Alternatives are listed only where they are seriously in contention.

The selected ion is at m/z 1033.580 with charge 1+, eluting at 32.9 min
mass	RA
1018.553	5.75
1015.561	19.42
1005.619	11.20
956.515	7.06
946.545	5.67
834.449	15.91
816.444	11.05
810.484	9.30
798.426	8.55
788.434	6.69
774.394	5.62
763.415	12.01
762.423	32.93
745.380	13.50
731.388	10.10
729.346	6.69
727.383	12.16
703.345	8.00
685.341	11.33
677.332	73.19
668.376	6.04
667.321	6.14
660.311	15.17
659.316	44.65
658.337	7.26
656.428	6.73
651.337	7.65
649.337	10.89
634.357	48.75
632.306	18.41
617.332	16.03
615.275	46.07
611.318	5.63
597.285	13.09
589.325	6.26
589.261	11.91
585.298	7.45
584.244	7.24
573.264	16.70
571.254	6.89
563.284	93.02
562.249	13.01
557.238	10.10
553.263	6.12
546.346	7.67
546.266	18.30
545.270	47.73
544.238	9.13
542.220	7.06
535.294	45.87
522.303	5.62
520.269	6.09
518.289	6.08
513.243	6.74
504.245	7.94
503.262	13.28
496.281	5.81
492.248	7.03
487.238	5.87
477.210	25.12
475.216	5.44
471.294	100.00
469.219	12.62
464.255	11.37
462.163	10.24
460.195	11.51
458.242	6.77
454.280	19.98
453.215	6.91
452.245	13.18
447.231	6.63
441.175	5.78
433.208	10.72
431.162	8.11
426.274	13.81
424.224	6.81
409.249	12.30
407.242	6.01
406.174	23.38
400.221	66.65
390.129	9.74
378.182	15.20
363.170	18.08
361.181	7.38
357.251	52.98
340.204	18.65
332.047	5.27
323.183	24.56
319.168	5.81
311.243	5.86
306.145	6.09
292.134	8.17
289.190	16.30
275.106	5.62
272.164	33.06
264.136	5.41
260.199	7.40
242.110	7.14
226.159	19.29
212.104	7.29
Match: SLAQYNPKL 99%
Molecular formula: C47H76N12O14
Calculated monoisotopic mass: 1032.5604 Da
Intensity explained: 59%
Cleavages seen: 6 of 8
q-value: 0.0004
Neutral mass: 1032.573 Da
Stretches of unproven order: L2-A3, K8-L9
Ion assignments:
int. NP	212.104
int. PK	226.159
y2	260.199
int. QY-28	264.136
b3	272.164
int. QY	292.134
int. NPK	340.204
y3	357.251
int. AQY	363.170
b4	400.221
int. QYN	406.174
y4-17	454.280
y4	471.294
int. AQYN	477.210
int. YNPK	503.262
a5	535.294
b5-18	545.270
b5-17	546.266
b5	563.284
y5-17	617.332
y5	634.357
a6	649.337
b6-18	659.316
b6-17	660.311
b6	677.332
y6-17	745.380
y6	762.423
y6 M+1	763.415
b7	774.394
y7-17	816.444
y8	946.545
p-18	1015.561

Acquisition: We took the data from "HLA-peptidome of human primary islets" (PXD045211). Organism(s): Homo sapiens. Experimental condition: material: pancreatic islets; clinical group: non-diabetic donor; treatment: none (untreated); extract: HLA class I-bound peptides (W6/32 immunoprecipitation). The peptides were measured without protease digestion. Recorded on timsTOF SCP.